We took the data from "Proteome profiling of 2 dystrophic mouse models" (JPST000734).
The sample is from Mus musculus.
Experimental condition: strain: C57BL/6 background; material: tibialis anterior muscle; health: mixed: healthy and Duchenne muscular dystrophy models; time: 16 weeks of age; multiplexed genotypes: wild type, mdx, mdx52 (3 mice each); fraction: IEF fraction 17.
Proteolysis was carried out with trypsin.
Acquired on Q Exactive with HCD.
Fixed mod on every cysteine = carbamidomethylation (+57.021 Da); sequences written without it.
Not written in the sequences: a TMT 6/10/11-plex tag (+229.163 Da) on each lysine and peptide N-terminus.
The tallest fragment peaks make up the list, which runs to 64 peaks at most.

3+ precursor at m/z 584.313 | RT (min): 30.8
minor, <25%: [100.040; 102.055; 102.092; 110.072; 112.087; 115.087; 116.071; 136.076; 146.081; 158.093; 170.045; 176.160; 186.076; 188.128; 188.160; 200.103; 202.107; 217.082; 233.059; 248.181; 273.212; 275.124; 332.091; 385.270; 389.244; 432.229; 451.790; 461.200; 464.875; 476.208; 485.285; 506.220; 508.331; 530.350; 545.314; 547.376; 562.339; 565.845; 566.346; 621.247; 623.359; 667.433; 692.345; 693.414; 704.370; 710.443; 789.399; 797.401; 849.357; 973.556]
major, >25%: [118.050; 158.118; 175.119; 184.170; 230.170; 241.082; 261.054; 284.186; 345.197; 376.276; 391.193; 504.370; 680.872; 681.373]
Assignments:
ion	m/z
y1 +R	175.12
y3 +SE	391.19
y4 +D	506.22
y5 +D	621.25
y7 +LD	849.36
b1 +D	345.20
b2 +S	432.23
b3 +I	545.31
b4++ +K	451.79
b5++ +L	508.33
b6++ +D	565.85
b7++ +D	623.36
b8++ +D	680.87
y1-NH3	158.09
E immonium	102.06
R-NH3 immonium	112.09
whole tag	230.17
b6++ isotope	566.35
b8++ isotope	681.37
Assignment: DSIKLDDDSER (confidence 99%)
Modified residues: only the fixed ones
Molecular formula: C67[13C]8H125N17[15N]2O28
Theoretical neutral mass: 1749.9151 Da
Share of listed intensity explained: 42%
From protein: Cullin-associated NEDD8-dissociated protein 1 (Cand1, Q6ZQ38)
Residues the ladder does not order: S9-E10